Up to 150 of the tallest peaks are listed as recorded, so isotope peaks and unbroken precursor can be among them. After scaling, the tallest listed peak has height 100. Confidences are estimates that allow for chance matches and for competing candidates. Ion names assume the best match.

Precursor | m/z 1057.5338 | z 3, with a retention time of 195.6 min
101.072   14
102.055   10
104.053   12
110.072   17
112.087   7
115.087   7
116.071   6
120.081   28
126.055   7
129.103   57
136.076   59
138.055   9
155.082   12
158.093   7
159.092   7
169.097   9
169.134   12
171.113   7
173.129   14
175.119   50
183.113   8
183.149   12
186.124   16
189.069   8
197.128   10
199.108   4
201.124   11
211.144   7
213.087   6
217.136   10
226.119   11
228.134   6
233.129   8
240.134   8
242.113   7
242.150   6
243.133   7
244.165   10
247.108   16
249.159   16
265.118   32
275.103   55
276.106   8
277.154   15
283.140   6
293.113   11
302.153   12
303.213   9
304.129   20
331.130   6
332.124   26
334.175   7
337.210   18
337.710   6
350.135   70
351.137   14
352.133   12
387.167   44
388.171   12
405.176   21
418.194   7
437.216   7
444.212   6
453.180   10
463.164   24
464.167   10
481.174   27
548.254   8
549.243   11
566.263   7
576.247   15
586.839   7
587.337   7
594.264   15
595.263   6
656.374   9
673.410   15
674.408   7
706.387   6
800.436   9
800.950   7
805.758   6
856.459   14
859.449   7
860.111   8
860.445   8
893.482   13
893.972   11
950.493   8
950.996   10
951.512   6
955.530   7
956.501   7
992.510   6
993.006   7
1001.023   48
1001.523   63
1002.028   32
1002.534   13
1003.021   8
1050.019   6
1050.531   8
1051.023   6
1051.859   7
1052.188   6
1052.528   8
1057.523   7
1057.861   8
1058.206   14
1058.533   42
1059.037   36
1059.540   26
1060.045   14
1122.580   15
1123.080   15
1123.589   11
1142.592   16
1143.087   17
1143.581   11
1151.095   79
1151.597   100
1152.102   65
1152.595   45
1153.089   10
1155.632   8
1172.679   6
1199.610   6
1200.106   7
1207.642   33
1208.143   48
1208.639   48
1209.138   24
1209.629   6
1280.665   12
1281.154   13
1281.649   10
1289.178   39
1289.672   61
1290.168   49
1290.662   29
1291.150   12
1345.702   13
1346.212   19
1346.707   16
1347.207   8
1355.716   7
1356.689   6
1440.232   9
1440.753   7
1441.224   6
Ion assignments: 175.12 y_1 +R, 673.41 y_6, 337.21 y_6²⁺, 1172.68 y_11, 586.84 y_11²⁺, 800.44 y_15²⁺, 893.48 y_17²⁺ +GE, 950.49 y_18²⁺ +N, 1001.02 y_19²⁺ +T, 1122.58 y_21²⁺ +KD, 1151.10 y_22²⁺ +G, 1207.64 y_23²⁺ +L, 1289.18 y_24²⁺ +Y, 1345.70 y_25²⁺ +I, 293.11 b_2 +EY, 350.14 b_3 +G, 481.17 b_4 +M, 594.26 b_5 +I, 158.09 y_1-NH3, 656.37 y_6-NH3, 856.46 y_8-NH3, 955.53 y_9-NH3, 1155.63 y_11-NH3, 1355.72 y_13-NH3, 992.51 y_19-NH3²⁺, 1050.02 y_20-NH3²⁺, 1142.59 y_22-NH3²⁺, 1280.67 y_24-NH3²⁺, 275.10 b_2-H2O, 332.12 b_3-H2O, 463.16 b_4-H2O, 576.25 b_5-H2O, 102.06 a_1, 265.12 a_2, 453.18 a_4, 566.26 a_5, 171.11 int(LG), 173.13 int(SL-CO), 183.11 int(SL-H2O), 186.12 int(GK), 189.07 int(GM), 201.12 int(SL), 228.13 int(NI), 242.15 int(GLA), 249.16 int(IY-CO), 277.15 int(IY), 302.15 int(GMI), 334.18 int(YLG), 352.13 int(YGM), 104.05 imm(M), 112.09 imm(R-NH3), 136.08 imm(Y), 276.11 b_2-H2O iso1, 337.71 y_6²⁺ iso1, 351.14 b_3 iso1, 464.17 b_4-H2O iso1, 587.34 y_11²⁺ iso1, 595.26 b_5 iso1, 674.41 y_6 iso1, 951.00 y_18²⁺ iso1, 993.01 y_19-NH3²⁺ iso1, 1001.52 y_19²⁺ iso1, 1002.03 y_19²⁺ iso2, 1002.53 y_19²⁺ iso3, 1123.08 y_21²⁺ iso1, 1123.59 y_21²⁺ iso2, 1143.09 y_22-NH3²⁺ iso1, 1143.58 y_22-NH3²⁺ iso2, 1151.60 y_22²⁺ iso1, 1152.10 y_22²⁺ iso2, 1152.60 y_22²⁺ iso3, 1208.14 y_23²⁺ iso1, 1208.64 y_23²⁺ iso2, 1209.14 y_23²⁺ iso3, 1289.67 y_24²⁺ iso1, 1290.17 y_24²⁺ iso2, 1290.66 y_24²⁺ iso3, 1346.21 y_25²⁺ iso1, 1346.71 y_25²⁺ iso2, 1347.21 y_25²⁺ iso3
Potential peptides:
1. EYGMIYLGKDTNGENIAESLVAEGLATRR | confident
Modifications: none
Elemental formula: C136H220N38O47S
Taxon: Homo sapiens

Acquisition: This one is from Homo sapiens. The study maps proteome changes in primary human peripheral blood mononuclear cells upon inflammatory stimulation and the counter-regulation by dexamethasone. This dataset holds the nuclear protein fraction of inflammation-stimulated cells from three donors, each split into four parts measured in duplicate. The sample: material: peripheral blood mononuclear cells; treatment: inflammatory stimulation; extract: nuclear proteins; method: Q Exactive LC-MS/MS. Digestion: trypsin. Ion dissociation was performed by HCD.